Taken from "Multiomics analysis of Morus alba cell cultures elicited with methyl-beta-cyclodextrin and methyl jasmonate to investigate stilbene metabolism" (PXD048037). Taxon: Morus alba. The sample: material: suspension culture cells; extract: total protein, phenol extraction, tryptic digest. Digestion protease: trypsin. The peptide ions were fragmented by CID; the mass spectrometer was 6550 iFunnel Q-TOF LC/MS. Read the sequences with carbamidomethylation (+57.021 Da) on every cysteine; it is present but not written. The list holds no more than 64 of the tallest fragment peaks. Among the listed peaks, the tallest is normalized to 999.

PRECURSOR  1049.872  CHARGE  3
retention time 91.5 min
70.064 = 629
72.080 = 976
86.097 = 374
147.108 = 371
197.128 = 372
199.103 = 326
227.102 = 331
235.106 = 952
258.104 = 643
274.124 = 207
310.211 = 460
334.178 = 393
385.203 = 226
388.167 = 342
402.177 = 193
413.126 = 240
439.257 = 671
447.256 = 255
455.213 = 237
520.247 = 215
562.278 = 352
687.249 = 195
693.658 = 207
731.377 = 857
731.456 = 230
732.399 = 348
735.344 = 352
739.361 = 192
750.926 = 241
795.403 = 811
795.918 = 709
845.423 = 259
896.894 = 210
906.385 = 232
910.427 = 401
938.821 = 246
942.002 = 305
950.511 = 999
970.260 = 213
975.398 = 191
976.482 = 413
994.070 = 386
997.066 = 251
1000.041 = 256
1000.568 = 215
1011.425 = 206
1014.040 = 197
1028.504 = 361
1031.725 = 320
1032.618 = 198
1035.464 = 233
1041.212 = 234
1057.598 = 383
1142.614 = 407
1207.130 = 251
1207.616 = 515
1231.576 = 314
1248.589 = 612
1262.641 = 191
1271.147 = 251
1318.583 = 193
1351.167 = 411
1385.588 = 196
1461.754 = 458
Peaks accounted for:
ion	m/z
P immonium	70.064
V immonium	72.080
L/I immonium	86.097
VP internal	197.128
EP internal	227.102
b2	235.106
IC internal	274.124
LVP internal	310.211
b3	334.178
ICQ internal	402.177
PIVE internal	439.257
b4	447.256
VEPE internal	455.213
y13^2+	731.377
b6	735.344
y7	795.403
y14^2+	795.918
y15^2+	845.423
y8	910.427
y17-NH3^2+	942.002
y17^2+	950.511
y18^2+	1000.041
y21^2+	1142.614
y22^2+	1207.130
b11-NH3	1231.576
b11	1248.589
y23-NH3^2+	1262.641
y23^2+	1271.147
y24^2+	1351.167
y13	1461.754
Top hit: YAVICQEN(deam)GLVPIVEPEILVDGPHDIEK - 85%
Mods: deamidation on N8
Theoretical neutral mass: 3146.5846 Da
Backbone bonds with an ion: 13 of 27
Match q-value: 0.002
From protein: Fructose-bisphosphate aldolase (L484_013807, W9R450)
Location: 169-196
Neutral mass: 3146.594 Da
Order taken from the database: Y1-A2, N8-L10, P12-I13, P16-V20, G22-K28